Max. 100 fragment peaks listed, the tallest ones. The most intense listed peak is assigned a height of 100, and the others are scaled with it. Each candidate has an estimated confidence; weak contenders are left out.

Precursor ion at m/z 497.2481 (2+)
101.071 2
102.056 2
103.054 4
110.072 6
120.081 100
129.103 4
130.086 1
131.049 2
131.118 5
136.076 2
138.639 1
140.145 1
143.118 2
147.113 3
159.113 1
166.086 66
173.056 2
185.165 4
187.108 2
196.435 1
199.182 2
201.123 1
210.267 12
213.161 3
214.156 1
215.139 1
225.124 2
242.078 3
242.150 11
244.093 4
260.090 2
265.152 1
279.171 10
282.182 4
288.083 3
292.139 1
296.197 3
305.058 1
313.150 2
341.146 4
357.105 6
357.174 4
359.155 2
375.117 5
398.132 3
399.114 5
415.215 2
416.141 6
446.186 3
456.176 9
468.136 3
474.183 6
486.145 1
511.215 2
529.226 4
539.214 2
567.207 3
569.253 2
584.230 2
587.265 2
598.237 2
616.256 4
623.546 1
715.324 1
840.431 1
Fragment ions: 166.09 y1 +F | 279.17 y2 +I | 242.15 b2 +IQ | 357.17 b3 +D | 529.23 b5 +GD | 616.26 b6 +S | 715.32 b7 +V | 225.12 b2-NH3 | 511.22 b5-H2O | 214.16 a2 | 159.11 int(SV-CO) | 173.06 int(DG) | 185.17 int(VI-CO) | 187.11 int(SV) | 213.16 int(VI) | 242.08 int(GDS-H2O) | 244.09 int(QD) | 260.09 int(GDS) | 288.08 int(DGD) | 359.16 int(GDSV) | 375.12 int(DGDS) | 416.14 int(QDGD) | 101.07 imm. Q | 120.08 imm. F
Best match: IQDGDSVIF - 99%
Formula: C44H68N10O16 | Calculated monoisotopic mass: 992.4815 Da | Intensity explained: 66% | Bonds covered: 6 of 8 | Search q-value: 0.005 | From protein: 2,3-bisphosphoglycerate-independent phosphoglycerate mutase (gpmI, P39773) | Residues: 249-257 | Taxon: Bacillus subtilis | Termini: one end was not made by the enzyme | Stretches of unproven order: I1-Q2, G4-D5

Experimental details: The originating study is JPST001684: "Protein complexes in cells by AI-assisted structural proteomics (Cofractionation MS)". Organism of origin: Bacillus subtilis subsp. subtilis str. 168. Sample details: strain: 168. Digestion protease: trypsin. These spectra were measured on Q Exactive.